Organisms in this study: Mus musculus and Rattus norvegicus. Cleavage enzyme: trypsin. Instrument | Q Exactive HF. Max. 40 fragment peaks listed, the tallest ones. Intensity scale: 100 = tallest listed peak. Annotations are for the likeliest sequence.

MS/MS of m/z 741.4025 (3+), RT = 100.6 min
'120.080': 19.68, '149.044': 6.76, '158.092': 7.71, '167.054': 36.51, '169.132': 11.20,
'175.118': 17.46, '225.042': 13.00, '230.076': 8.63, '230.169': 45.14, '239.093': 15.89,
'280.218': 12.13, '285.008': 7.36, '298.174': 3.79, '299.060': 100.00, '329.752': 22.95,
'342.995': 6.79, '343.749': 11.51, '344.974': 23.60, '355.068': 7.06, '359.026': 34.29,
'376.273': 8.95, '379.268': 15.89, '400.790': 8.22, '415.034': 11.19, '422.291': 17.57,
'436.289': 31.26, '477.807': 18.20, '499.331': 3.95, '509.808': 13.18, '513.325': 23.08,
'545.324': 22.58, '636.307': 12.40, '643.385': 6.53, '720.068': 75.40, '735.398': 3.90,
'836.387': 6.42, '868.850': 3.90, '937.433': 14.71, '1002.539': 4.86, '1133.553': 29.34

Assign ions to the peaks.
175.118 is y1 | 636.307 is y5 | 836.387 is y7 | 937.433 is y8 | 1133.553 is y10 | 343.749 is b2²⁺ | 379.268 is b3²⁺ | 436.289 is b4²⁺ | 509.808 is b5²⁺ | 545.324 is b6²⁺ | 643.385 is b8²⁺ | 158.092 is y1-NH3 | 720.068 is precursor-CH4SO³⁺ | 735.398 is precursor-H2O³⁺ | 298.174 is PVT internal | 120.080 is imm. F | 230.169 is intact tag

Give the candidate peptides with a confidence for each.
[TMT6plex]-K[TMT6plex]VANM[Oxidation]APVTAEGFQER (confidence 99%)

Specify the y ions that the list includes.
y1, y5, y7, y8 and y10.

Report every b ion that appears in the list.
b2, b3, b4, b5, b6 and b8.

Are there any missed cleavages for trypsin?
1, on the C-terminal side of K1.

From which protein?
Cytoplasmic 60S subunit biogenesis factor ZNF622 (Znf622, Q7TM96, Rattus norvegicus), residues 35 to 50; number of other genes with the same peptide: 3.